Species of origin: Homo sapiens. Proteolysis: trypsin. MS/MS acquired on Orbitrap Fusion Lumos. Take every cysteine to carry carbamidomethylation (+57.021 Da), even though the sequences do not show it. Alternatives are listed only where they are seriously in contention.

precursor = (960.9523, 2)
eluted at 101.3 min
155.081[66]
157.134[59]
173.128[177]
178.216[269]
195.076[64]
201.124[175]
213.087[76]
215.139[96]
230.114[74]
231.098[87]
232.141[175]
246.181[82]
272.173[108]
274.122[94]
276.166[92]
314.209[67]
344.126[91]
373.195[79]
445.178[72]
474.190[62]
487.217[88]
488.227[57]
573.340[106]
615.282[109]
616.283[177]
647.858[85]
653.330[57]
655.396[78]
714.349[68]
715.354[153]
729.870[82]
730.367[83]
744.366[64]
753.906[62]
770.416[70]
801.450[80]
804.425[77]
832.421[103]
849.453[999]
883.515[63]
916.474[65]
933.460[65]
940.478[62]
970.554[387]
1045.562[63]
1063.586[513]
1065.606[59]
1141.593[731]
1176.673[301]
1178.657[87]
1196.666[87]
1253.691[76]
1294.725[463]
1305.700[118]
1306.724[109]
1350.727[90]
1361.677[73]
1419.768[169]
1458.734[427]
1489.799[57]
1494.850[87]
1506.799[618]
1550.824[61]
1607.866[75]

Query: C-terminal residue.
Arginine, symbol R.

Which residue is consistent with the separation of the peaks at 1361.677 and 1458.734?
The residue mass of proline (P) is 97.053, which matches the gap of 97.057.

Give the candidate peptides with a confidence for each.
ETMTPGYPQDLDIIDGR - almost certain

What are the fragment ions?
213.087 is b2-H2O; 231.098 is b2; 232.141 is y2; 344.126 is b3-H2O; 445.178 is b4-H2O; 573.340 is y5; 729.870 is y13(2+); 730.367 is y13(2+) isotope; 801.450 is y7; 916.474 is y8; 1141.593 is y10; 1361.677 is y12; 1458.734 is y13

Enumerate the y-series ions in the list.
y2, y5, y7, y8, y10, y12 and y13.